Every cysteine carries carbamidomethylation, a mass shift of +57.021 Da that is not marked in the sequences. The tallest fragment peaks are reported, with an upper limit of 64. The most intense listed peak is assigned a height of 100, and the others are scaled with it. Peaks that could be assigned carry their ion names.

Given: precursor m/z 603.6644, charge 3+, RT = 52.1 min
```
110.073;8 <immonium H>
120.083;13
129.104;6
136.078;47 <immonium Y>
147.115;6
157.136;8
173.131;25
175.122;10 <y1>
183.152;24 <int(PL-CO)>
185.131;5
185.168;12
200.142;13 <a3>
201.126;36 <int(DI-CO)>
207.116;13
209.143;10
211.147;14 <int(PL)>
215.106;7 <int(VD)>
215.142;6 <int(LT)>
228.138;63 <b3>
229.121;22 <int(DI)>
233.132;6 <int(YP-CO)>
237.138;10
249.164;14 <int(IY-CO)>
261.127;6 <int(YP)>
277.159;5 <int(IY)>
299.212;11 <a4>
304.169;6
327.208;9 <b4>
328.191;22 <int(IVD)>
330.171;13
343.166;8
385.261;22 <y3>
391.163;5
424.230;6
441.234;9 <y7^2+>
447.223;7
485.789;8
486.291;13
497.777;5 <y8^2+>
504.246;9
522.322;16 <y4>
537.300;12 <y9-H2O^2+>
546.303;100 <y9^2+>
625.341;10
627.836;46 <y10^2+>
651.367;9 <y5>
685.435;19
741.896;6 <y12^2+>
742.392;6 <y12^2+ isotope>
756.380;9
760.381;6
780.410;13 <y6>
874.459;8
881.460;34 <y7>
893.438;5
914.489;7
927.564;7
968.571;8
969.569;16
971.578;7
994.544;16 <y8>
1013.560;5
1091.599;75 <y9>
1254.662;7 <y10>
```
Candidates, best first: {"GGIVDIYPLTEEHPIR": 0.99}
Formula: C82H129N21O25
Intensity explained: 71%
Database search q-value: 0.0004
Neutral mass: 1807.971 Da

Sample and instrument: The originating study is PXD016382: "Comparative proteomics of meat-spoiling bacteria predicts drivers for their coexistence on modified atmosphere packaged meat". Experimental condition: material: bacterial cells; medium: meat simulation medium; time: exponential growth phase. Digestion of the proteins employed trypsin. Mass spectrometer: Q Exactive HF-X. Fragmentation method: HCD.